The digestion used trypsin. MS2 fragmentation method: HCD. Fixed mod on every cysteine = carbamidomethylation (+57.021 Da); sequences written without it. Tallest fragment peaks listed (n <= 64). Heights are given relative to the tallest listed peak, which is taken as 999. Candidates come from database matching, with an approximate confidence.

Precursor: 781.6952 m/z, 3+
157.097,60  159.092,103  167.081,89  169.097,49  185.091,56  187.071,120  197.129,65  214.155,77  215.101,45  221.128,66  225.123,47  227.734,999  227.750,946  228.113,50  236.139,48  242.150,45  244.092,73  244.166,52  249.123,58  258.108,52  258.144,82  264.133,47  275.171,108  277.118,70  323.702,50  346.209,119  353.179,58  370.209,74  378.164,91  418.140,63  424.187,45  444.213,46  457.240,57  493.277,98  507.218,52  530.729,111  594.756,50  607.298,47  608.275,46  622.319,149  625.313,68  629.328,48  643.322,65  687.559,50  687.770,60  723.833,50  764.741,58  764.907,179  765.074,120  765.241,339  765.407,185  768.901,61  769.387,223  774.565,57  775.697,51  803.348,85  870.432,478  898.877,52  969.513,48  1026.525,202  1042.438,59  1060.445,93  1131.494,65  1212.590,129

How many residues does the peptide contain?
It contains 20 residues.

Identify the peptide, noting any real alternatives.
QLQSWCQEAGEGVTFEFAQK
Confidence in the match: firm

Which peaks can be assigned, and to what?
159.092 imm W; 214.155 a2+; 225.123 b2-NH3+; 242.150 b2+; 244.092 internal GEG; 258.108 internal EAG; 258.144 y2-NH3+; 275.171 y2+; 346.209 y3+; 353.179 b3-NH3+; 370.209 b3+; 378.164 internal TFE; 418.140 internal CQE; 424.187 internal FEF; 457.240 b4+; 493.277 y4+; 622.319 y5+; 625.313 b5-H2O+; 643.322 b5+; 769.387 y6+; 775.697 precursor-H2O+++; 803.348 b6+; 870.432 y7+; 969.513 y8+; 1026.525 y9+; 1042.438 b8-H2O+; 1060.445 b8+; 1131.494 b9+; 1212.590 y11+

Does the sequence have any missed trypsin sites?
The peptide contains none.

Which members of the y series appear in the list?
y2, y3, y4, y5, y6, y7, y8, y9 and y11.